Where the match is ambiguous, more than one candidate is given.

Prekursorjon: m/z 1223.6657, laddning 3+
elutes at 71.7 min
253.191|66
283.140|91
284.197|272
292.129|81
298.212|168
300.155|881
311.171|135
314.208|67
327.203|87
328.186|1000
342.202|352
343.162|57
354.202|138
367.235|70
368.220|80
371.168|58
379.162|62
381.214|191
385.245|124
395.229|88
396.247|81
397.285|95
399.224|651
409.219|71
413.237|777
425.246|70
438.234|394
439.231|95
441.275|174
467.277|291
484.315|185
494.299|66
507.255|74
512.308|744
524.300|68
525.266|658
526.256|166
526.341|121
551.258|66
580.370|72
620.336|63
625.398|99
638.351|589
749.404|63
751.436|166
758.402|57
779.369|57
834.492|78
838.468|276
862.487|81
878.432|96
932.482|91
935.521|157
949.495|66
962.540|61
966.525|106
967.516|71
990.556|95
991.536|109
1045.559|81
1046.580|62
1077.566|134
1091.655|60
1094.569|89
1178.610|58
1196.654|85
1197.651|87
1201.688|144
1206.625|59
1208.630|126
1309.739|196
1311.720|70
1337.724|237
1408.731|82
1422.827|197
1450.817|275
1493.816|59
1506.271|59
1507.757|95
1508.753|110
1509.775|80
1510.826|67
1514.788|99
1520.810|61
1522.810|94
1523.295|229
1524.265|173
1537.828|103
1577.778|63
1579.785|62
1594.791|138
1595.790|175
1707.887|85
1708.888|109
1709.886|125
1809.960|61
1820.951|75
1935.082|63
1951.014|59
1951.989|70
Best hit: VLDLAIPVNRPGQIQSFLLSGNQNQQSILSGFSK, possible; alternatively VLDLAIPVNRPGQLQSFLLSGNQNQQSILSGFSK, possible
Measured neutral mass: 3667.975 Da
Identified fragments for the leading candidate: [(328.186, "b3"), (300.155, "internal DLA"), (413.237, "internal LDLA"), (512.308, "b5"), (525.266, "y5"), (638.351, "y6"), (438.234, "y4"), (342.202, "internal LDL"), (838.468, "y8"), (381.214, "y3"), (484.315, "a5"), (1595.790, "y15 iso1"), (441.275, "b4"), (298.212, "internal LAI"), (751.436, "y7"), (1594.791, "y15"), (311.171, "y6-NH3++"), (1077.566, "y10-NH3"), (1208.630, "y11"), (1709.886, "y16 iso2"), (1508.753, "y14 iso1"), (1708.888, "y16 iso1"), (966.525, "y9"), (625.398, "b6"), (1507.757, "y14"), (1522.810, "y28++"), (283.140, "internal PGQ"), (1707.887, "y16"), (292.129, "internal SGF"), (1820.951, "y17"), (507.255, "y5-H2O"), (314.208, "internal LLS"), (949.495, "y9-NH3"), (494.299, "b5-H2O"), (620.336, "y6-H2O"), (379.162, "internal SGFS"), (1091.655, "b10"), (1951.014, "y18-NH3"), (371.168, "internal QNQ")]

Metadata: For digestion, trypsin was used. MS/MS fragmentation: HCD.